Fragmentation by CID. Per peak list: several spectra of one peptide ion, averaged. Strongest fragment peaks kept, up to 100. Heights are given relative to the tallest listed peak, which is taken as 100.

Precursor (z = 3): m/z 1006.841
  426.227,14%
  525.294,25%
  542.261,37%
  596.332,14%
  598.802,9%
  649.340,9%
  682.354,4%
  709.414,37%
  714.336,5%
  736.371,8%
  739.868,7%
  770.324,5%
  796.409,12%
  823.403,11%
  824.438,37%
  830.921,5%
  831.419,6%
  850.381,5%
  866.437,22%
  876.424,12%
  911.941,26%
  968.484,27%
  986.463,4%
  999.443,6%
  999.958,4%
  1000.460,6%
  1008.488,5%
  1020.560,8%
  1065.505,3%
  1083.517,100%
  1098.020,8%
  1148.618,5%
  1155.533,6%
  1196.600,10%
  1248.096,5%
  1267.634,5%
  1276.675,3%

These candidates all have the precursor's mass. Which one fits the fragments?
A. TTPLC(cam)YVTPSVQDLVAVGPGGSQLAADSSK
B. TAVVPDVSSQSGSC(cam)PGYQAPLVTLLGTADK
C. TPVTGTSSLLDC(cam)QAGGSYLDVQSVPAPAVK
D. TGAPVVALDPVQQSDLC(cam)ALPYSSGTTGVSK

D
b and y ions matched to peaks: 0 for A, 1 for B, 0 for C and 21 for D.

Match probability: 99%
Ion assignments: 426.227 -> b5; 525.294 -> b6; 542.261 -> y11²⁺; 596.332 -> b7; 598.802 -> y12²⁺; 649.340 -> y7; 709.414 -> b8; 714.336 -> y14²⁺; 736.371 -> y8; 823.403 -> y9; 824.438 -> b9; 986.463 -> y10; 999.958 -> y19²⁺; 1000.460 -> y19²⁺ 13C; 1020.560 -> b11; 1065.505 -> y11-H2O; 1083.517 -> y11; 1098.020 -> y21²⁺; 1148.618 -> b12; 1155.533 -> y22²⁺; 1196.600 -> y12; 1267.634 -> y13; 1276.675 -> b13